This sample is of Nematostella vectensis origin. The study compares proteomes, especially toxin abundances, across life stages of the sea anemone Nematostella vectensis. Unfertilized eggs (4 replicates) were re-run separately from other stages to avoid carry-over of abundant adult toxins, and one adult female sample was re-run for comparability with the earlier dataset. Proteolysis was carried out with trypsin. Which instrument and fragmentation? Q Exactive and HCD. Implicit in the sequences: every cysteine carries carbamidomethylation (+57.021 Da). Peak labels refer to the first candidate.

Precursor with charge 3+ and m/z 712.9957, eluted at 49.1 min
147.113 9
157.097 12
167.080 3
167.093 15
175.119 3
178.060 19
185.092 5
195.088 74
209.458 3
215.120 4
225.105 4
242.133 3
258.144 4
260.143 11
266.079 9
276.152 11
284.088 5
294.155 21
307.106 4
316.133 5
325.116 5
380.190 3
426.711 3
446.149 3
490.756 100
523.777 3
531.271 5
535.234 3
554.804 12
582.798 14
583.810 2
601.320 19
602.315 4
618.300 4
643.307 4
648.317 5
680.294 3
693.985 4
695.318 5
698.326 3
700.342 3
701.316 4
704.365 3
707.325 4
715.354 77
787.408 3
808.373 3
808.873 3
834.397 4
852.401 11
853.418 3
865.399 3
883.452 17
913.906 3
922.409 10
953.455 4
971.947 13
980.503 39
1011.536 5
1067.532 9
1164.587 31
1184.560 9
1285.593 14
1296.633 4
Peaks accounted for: int(PS-28) = 157.097, int(PS-18) = 167.080, a2 = 167.093, y1 = 175.119, int(PS) = 185.092, b2 = 195.088, b3 = 294.155, y7(2+) = 426.711, int(NDDT) = 446.149, y4 = 531.271, y5 = 618.300, y12(2+) = 643.307, y19(3+) = 693.985, y6-17 = 698.326, precursor-17(3+) = 707.325, y6 = 715.354, y7-18 = 834.397, y16(2+) = 865.399, y17-17(2+) = 913.906, y17(2+) = 922.409, y8 = 953.455, y18(2+) = 971.947, y11 = 1184.560, y12 = 1285.593
Shortlist: {"GHVNDDTITGSSTHPSPVCR": 0.99}
Chemical formula: C86H137N29O33S
Calculated mass: 2135.9654 Da
Precursor error: -0.1 ppm
Matched intensity: 42%
Protein: Isoleucine--tRNA ligase, cytoplasmic (NEMVEDRAFT_v1g168885, A7SCA3)
Observed mass: 2135.965 Da